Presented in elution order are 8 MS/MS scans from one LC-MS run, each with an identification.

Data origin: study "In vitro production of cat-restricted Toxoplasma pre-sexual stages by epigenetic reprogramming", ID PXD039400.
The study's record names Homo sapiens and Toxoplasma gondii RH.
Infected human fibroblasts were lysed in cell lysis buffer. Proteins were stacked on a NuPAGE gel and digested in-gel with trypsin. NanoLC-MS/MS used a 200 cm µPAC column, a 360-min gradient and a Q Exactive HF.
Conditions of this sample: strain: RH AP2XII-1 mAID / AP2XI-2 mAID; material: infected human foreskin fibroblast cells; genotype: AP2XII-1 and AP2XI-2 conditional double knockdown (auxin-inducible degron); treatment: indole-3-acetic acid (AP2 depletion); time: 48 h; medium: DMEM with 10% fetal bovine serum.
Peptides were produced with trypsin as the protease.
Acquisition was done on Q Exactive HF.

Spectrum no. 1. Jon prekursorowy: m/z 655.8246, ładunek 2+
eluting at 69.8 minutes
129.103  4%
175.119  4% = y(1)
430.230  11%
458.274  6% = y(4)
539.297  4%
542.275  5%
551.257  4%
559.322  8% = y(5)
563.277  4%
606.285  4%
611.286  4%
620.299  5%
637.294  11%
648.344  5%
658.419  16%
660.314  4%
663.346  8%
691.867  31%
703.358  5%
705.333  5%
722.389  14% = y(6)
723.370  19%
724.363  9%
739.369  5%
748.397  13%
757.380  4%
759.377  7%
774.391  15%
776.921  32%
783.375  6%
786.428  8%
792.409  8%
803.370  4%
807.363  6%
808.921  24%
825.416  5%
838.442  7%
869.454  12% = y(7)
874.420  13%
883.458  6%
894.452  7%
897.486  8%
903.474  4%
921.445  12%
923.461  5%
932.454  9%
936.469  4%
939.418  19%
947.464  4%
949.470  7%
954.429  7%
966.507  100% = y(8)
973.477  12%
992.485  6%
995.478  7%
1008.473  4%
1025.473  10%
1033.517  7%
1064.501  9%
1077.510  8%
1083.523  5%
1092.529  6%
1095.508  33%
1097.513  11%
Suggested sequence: DTQPFYTPSVR (90%)

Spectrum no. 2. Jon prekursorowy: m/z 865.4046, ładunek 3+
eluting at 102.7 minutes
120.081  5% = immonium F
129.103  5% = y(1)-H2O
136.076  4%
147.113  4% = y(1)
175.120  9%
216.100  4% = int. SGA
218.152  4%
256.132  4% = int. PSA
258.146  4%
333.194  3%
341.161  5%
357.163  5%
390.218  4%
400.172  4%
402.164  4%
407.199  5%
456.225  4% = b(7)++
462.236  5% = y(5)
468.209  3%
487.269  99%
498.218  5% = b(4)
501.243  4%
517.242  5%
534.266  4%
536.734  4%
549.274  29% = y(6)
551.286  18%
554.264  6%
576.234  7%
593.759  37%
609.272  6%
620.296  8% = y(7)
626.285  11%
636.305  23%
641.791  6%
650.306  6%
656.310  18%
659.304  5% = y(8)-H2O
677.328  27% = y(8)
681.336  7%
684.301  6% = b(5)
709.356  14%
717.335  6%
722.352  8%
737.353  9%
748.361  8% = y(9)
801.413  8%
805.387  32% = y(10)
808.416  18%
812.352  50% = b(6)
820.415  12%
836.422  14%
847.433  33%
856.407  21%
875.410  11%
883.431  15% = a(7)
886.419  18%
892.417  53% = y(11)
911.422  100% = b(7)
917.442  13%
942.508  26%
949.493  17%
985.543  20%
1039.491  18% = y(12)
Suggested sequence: HVTC[+57.0215]WQVPSAATSEFSGAGASGNSGK isolated at M+1 (90%)

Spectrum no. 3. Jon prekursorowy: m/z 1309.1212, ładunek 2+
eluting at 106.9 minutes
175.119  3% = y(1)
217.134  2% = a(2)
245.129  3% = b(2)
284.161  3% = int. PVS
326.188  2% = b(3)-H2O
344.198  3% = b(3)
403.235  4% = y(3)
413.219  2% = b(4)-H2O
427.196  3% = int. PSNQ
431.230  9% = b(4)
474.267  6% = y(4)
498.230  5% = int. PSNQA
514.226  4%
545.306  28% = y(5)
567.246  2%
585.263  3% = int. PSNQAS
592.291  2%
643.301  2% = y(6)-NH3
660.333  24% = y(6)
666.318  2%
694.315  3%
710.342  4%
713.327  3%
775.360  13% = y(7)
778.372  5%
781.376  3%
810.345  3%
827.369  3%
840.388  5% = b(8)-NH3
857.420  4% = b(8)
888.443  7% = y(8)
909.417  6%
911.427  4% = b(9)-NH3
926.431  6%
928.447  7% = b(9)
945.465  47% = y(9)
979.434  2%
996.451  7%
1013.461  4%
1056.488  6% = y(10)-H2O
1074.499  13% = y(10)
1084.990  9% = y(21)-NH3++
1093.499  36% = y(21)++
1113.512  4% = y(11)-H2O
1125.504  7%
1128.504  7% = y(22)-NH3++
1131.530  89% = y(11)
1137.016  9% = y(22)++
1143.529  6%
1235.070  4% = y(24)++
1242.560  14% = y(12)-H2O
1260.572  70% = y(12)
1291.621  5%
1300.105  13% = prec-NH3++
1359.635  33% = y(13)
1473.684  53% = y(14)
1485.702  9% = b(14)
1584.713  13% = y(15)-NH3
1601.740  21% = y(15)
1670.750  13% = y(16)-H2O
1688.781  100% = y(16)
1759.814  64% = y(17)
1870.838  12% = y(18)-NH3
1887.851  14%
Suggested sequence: FPVSPSNQASQNVEGEGLDDAALDR isolated at M+1 (99%)

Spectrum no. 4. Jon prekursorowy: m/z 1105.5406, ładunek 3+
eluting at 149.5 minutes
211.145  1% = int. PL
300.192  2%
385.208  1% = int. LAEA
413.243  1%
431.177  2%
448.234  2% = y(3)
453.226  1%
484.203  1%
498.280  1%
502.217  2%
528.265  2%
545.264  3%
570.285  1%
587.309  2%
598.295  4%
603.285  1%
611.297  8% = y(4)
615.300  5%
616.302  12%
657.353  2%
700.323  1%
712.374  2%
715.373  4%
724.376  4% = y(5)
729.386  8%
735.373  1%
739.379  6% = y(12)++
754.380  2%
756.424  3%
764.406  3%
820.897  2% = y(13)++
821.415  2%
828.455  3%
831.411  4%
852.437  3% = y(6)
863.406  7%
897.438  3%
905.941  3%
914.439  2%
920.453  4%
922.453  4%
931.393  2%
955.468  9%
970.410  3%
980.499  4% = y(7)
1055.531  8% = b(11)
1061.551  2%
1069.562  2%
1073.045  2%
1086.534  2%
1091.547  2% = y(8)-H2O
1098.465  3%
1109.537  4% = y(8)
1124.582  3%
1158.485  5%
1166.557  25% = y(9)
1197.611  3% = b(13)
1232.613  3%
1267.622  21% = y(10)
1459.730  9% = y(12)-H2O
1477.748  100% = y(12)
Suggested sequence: ILAEAPQSSASAAC[+57.0215]ASGTYPLTGEQQIYLC[+57.0215]R isolated at M+1 (90%)

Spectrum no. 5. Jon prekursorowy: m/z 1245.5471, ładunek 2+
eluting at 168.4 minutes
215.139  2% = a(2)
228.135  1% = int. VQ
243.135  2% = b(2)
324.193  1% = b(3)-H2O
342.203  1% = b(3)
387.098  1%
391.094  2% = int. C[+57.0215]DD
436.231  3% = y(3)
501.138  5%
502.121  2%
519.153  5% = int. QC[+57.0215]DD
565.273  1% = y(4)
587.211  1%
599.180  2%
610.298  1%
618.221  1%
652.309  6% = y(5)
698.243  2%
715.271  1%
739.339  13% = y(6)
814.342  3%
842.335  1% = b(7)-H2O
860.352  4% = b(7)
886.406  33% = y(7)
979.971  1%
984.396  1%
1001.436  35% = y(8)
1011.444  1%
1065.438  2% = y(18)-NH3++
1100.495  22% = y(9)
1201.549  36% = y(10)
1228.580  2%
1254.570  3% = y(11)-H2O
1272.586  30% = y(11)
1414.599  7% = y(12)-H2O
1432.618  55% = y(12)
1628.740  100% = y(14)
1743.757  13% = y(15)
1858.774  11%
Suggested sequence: ELVQC[+57.0215]DDPVC[+57.0215]ATVDFSSENFR isolated at M+2 (99%)

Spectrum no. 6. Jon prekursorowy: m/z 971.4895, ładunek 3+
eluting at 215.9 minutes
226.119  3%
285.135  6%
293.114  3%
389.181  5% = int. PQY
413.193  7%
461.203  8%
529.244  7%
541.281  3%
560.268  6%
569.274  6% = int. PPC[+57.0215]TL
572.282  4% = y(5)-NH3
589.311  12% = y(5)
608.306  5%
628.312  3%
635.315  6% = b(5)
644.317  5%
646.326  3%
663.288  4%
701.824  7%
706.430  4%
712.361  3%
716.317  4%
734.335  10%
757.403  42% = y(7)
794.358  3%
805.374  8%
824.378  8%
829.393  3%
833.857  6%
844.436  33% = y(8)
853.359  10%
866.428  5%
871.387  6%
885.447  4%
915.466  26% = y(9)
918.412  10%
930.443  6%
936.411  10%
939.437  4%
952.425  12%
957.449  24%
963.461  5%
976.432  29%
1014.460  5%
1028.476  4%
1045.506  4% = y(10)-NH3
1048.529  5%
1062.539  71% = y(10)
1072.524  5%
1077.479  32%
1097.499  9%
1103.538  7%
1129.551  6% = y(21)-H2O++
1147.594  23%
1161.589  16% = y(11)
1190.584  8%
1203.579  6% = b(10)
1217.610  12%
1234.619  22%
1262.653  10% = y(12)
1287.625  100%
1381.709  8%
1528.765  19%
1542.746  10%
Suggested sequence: FVPQYPPC[+57.0215]TLPYNATVFASPAPPYGR isolated at M+2 (85%) or none of these (15%)

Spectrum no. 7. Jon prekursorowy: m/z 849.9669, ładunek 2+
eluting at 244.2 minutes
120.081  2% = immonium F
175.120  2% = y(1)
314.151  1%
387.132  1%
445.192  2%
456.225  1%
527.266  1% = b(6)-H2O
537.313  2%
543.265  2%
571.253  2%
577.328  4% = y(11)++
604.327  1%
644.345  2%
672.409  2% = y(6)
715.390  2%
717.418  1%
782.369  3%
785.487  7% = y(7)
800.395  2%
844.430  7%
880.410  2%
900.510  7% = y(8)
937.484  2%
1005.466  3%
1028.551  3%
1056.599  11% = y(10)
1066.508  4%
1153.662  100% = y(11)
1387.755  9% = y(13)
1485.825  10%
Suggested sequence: AAAPSFPGVDLSLLSPR isolated at M+1 (90%)

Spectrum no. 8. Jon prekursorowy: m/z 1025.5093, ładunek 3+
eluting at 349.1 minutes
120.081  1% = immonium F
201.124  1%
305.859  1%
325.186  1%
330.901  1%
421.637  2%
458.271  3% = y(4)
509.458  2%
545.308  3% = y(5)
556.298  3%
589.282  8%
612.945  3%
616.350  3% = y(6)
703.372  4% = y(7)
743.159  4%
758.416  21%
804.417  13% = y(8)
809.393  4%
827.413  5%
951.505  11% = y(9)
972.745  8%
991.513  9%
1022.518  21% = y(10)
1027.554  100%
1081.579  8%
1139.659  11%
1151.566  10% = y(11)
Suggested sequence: MLVGELPYSPSLFMVEEEAFTSASSPVR isolated at M+1 (90%)